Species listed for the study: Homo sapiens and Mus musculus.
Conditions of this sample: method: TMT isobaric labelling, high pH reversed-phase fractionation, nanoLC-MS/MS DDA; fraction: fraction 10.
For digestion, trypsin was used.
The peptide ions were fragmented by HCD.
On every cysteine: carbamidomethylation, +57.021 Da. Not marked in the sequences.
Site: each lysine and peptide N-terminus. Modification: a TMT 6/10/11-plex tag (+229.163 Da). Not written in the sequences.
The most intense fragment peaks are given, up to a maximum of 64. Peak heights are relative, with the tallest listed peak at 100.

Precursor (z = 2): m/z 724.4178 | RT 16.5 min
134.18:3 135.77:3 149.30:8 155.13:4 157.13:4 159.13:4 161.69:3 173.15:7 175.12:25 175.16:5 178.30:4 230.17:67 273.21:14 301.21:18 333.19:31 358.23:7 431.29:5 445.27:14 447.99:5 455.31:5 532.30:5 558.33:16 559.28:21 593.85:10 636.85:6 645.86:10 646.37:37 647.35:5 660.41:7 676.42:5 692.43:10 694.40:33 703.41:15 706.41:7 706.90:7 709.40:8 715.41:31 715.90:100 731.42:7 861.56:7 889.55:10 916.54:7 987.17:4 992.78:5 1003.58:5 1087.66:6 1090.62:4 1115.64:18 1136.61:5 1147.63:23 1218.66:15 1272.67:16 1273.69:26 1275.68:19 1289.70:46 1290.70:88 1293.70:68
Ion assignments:
y(1)	175.12
y(3)	333.19
y(5)	559.28
y(6)	916.54
y(7)	1003.58
y(8)	1090.62
y(9)	1147.63
b(1)	301.21
b(2)	358.23
b(5)	889.55
b(5)++	445.27
b(7)	1115.64
b(7)++	558.33
b(8)++	593.85
a(1)	273.21
a(5)	861.56
a(7)	1087.66
precursor-H2O++	715.41
precursor-NH3++	715.90
intact tag	230.17
Candidates:
  AGSSKPEASR (99%)
Chemical formula: C55[13C]8H108N16[15N]2O20
Theoretical neutral mass: 1446.8196 Da
Source protein: NADH dehydrogenase (Ubiquinone) flavoprotein 3 (Ndufv3, Q91WP8)
Protein's organism: Mus musculus
Stretches of unproven order: P6-E7